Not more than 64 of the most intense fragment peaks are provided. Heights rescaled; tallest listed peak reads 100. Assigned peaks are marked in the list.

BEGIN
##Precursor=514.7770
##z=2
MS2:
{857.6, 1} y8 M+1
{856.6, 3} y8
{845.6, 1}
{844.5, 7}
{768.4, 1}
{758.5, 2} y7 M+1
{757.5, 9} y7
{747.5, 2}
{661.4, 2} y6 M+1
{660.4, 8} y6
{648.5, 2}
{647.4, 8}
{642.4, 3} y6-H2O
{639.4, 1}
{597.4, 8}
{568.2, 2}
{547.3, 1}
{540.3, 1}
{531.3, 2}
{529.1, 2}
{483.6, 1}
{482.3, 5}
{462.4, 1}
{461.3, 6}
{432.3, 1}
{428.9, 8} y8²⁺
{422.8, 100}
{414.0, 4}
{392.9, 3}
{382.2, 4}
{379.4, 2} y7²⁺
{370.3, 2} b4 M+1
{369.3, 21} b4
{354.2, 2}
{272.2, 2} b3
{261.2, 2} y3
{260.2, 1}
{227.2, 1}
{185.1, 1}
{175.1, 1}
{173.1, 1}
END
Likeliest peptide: DGVPKDRGGK (90%)
Formula: C42H73N15O15
Matched intensity: 27%
Backbone bonds with an ion: 4 of 9
From protein: Uncharacterized protein C16orf96 (C16orf96, A6NNT2)
Organism: Homo sapiens

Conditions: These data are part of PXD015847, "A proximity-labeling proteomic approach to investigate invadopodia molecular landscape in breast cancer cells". Taxon: Homo sapiens. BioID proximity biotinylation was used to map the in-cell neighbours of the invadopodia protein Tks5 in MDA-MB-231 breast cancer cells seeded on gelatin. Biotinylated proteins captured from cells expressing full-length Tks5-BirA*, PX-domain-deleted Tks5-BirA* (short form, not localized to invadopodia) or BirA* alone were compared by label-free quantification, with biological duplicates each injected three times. Sample conditions: strain: MDA-MB-231; material: cells; extract: avidin pulldown of biotinylated proteins. The protease here was trypsin. Run on LTQ Orbitrap Velos. Expect fragment mass errors of up to 0.5 m/z.